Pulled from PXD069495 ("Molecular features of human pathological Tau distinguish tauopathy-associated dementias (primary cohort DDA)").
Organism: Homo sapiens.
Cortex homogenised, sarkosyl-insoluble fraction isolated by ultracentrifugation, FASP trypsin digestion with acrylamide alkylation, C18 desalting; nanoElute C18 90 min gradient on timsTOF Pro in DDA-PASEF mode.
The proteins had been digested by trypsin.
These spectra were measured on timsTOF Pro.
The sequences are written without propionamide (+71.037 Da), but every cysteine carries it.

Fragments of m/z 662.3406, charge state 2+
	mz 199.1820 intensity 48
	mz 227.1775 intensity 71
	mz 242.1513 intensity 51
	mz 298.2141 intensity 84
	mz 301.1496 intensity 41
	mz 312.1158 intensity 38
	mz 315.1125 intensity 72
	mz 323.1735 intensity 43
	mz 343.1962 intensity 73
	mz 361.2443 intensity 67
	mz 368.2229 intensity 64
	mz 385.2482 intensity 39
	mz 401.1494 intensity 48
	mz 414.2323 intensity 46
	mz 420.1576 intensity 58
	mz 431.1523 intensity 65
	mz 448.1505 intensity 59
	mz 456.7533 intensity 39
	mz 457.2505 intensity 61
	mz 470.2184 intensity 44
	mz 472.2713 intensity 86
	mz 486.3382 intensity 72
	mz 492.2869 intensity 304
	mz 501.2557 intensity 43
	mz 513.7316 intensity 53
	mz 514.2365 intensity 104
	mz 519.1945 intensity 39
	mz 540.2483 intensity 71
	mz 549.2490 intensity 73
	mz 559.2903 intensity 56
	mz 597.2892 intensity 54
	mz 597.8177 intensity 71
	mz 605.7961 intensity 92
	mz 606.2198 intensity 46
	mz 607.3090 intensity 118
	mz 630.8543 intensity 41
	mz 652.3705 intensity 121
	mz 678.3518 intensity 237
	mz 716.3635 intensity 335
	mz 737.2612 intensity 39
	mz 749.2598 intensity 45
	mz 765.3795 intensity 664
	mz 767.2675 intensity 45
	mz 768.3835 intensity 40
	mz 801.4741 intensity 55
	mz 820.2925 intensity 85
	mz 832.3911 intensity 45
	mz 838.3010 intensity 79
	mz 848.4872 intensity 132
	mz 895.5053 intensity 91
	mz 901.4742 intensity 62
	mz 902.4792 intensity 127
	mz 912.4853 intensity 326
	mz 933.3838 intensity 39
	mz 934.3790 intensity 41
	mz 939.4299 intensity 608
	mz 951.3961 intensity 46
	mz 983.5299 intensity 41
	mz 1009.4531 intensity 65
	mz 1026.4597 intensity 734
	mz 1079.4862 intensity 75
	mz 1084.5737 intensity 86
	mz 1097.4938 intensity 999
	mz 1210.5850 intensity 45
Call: LLASCSADMTIK (99%)
PTMs: only the fixed ones
Chemical formula: C55H98N14O19S2
Precursor mass error: +7.0 ppm
Explained intensity: 62%
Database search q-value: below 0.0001
Organism: Homo sapiens
Order taken from the database: T10-K12
Peaks accounted for: 361.24 = y3 | 492.29 = y4 | 607.31 = y5 | 678.35 = y6 | 765.38 = y7 | 939.43 = y8 | 470.22 = y8 2+ | 1026.46 = y9 | 513.73 = y9 2+ | 1097.49 = y10 | 549.25 = y10 2+ | 1210.59 = y11 | 605.80 = y11 2+ | 227.18 = b2 | 298.21 = b3 | 385.25 = b4 | 559.29 = b5 | 832.39 = b8 | 1009.45 = y9-NH3 | 1079.49 = y10-H2O | 540.25 = y10-H2O 2+ | 597.29 = y11-NH3 2+ | 199.18 = a2 | 420.16 = internal-ASCS | 448.15 = internal-CSAD